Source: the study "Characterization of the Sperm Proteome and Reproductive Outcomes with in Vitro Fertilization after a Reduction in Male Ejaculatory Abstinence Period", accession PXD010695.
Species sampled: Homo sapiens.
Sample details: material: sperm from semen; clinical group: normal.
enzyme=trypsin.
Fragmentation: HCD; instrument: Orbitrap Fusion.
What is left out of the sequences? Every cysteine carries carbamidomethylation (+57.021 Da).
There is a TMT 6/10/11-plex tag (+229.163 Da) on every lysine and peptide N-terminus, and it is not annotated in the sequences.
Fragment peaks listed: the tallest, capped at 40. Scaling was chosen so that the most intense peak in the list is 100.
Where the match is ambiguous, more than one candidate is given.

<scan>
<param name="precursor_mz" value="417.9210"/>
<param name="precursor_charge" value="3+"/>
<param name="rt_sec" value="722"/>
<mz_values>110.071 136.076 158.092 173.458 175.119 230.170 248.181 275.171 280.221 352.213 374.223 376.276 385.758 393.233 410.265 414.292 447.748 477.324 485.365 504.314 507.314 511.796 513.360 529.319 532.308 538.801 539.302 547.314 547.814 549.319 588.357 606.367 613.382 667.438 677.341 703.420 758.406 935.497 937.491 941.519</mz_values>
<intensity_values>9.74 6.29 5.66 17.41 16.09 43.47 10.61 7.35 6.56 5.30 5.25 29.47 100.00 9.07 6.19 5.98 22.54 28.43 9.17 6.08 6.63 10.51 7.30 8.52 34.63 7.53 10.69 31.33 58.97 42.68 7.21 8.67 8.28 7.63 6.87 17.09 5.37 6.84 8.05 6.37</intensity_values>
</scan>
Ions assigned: 136.076 imm Y; 230.170 intact tag; 352.213 y5 2+; 376.276 y1; 393.233 b1; 549.319 b3; 703.420 y5
Top hit: YGVNGVGK
Confidence: 80%
Also possible: anything else 20%
Precursor neutral mass: 1250.741 Da